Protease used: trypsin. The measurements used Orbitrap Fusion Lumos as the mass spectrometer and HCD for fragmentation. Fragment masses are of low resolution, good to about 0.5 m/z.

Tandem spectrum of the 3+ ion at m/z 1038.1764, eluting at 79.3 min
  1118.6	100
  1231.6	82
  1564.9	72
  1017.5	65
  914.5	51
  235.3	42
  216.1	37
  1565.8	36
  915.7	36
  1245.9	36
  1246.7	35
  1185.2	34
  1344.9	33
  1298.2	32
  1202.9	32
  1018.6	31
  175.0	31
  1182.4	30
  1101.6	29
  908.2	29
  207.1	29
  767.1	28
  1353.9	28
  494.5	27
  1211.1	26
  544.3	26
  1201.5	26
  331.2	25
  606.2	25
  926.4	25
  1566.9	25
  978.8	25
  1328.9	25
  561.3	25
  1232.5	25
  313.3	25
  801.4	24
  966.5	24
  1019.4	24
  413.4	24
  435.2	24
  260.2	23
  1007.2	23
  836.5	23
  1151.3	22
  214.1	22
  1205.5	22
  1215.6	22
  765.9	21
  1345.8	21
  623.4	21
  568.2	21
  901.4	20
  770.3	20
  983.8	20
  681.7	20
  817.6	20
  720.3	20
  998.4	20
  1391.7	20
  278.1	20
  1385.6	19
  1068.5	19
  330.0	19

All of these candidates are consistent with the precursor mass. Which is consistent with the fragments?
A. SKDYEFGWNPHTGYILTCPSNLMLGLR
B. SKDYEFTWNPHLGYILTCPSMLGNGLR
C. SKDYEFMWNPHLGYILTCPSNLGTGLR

The answer is C. Counting the matched b and y ions gives 9 for A, 9 for B and 21 for C.

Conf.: secure, 99%
Annotated peaks:
175.0 → y1+
216.1 → b2+
313.3 → b3-H2O+
331.2 → b3+
544.3 → b8++
606.2 → b5-NH3+
623.4 → b5+
770.3 → b6+
817.6 → y8+
901.4 → b7+
908.2 → y17++
914.5 → y9+
915.7 → y9+ 13C
966.5 → y25+++
998.4 → b16++
1017.5 → y10+
1018.6 → y10+ 13C
1101.6 → y11-NH3+
1118.6 → y11+
1201.5 → b9+
1231.6 → y12+
1232.5 → y12+ 13C
1245.9 → y22++
1344.9 → y13+
1345.8 → y13+ 13C
1391.7 → y24++
1564.9 → y15+
1565.8 → y15+ 13C